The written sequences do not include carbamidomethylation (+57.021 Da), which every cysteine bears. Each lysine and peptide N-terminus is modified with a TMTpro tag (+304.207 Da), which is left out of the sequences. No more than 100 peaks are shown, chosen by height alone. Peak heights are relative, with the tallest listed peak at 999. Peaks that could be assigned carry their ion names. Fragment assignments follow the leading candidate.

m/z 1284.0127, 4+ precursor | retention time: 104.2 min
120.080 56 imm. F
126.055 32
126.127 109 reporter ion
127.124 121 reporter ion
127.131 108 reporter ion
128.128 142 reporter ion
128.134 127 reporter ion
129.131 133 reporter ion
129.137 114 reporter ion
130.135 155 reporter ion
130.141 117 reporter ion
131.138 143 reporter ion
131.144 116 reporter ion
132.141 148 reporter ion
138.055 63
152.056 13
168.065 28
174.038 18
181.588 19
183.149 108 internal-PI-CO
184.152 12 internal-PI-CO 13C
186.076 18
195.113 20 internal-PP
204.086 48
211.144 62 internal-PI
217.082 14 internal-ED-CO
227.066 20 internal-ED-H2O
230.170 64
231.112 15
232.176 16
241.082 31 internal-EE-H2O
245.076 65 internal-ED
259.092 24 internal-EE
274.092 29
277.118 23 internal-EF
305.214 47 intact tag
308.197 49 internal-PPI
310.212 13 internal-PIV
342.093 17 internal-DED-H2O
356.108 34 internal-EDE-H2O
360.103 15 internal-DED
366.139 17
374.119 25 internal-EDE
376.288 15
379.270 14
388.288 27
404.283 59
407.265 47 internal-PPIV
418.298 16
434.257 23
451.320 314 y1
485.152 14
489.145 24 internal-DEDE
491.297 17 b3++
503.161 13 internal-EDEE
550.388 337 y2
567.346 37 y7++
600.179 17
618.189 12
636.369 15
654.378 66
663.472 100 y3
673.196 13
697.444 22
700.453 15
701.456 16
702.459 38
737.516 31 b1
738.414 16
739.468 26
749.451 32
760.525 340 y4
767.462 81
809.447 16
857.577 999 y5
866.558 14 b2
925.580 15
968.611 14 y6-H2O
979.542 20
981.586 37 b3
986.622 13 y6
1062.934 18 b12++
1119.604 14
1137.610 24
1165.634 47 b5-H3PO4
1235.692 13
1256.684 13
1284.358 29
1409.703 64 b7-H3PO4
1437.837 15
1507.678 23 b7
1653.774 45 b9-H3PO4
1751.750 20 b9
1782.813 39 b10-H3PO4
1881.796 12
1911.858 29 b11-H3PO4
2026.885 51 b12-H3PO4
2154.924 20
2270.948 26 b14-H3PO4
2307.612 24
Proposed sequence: KEDS(+79.97)DEDEDEEDEDDS(+79.97)DEDEDDEEEDEFEPPIVK - 99%
PTMs: phosphorylation on S4 and phosphorylation on S16
Chemical formula: C185[13C]21H307N39[15N]6O102P2
Error: -0.1 ppm
Matched intensity: 81%
Bond coverage: 13 of 33
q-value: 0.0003
From protein: Nucleolin (Ncl, P09405)
Position in protein: 142-175
Organism: Mus musculus
Observed mass: 5132.022 Da

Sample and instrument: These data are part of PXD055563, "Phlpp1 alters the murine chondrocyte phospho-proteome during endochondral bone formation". In terms of species, the sample is from Mus musculus. Sample conditions: material: chondrocytes; extract: phosphopeptide enriched (Fe-NTA); fraction: 06. The digestion used trypsin. MS instrument: Orbitrap Fusion Lumos.